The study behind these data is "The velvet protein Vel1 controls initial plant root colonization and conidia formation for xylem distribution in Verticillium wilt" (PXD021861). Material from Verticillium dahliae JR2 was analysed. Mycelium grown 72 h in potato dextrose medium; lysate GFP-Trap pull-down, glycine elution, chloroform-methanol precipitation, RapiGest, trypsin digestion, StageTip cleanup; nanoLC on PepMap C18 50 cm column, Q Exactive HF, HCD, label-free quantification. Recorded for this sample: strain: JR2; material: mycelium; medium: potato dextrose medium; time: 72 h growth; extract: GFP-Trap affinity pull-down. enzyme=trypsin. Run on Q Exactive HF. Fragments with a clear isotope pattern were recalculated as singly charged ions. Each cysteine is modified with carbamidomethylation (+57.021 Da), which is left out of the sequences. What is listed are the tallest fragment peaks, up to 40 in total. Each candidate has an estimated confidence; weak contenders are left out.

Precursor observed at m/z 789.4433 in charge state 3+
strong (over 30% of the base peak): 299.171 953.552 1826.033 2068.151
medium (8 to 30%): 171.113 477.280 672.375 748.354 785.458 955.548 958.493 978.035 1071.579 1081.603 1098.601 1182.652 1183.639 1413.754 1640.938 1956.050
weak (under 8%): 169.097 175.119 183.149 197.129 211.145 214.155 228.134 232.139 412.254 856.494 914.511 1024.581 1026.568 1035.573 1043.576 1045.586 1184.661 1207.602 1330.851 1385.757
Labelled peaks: {"int. AP": 169.097, "b2": 171.113, "y1": 175.119, "int. PI-28": 183.149, "int. PI": 211.145, "int. VQ": 228.134, "y2": 232.139, "b3": 299.171, "b4": 412.254, "y9^2": 477.280, "y6": 672.375, "b7": 748.354, "y7": 785.458, "y8": 856.494, "y9": 953.552, "b9": 958.493, "y19^2": 978.035, "y10": 1024.581, "a10": 1043.576, "b10": 1071.579, "y11": 1081.603, "y21^2": 1098.601, "y12": 1182.652, "b11": 1184.661, "b14": 1413.754, "y20": 2068.151}
Sequences that fit:
* AVQIEGQPIILTGAPALNNVLGR with a sodium ion in place of a proton (+21.982 Da) (unlocalised) - 0.90